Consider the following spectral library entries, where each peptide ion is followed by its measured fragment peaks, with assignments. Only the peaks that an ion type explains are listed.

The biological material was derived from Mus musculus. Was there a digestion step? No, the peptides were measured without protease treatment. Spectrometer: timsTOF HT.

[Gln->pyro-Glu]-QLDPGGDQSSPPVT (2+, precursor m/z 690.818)
```
[225.122,48] (b2)
[294.179,209] (int PPV)
[316.185,147] (y3)
[327.131,131] (int DPGG)
[340.152,94] (b3)
[369.175,38] (int SSPP)
[413.239,1000] (y4)
[455.189,194] (int PGGDQ)
[466.230,39] (a5)
[494.226,84] (b5)
[500.273,59] (y5)
[533.230,82] (b6-18)
[551.243,92] (b6)
[666.275,69] (b7)
[863.358,67] (b9-18)
[950.380,104] (b10-18)
[1041.492,70] (y11)
```
Est. probability: 0.99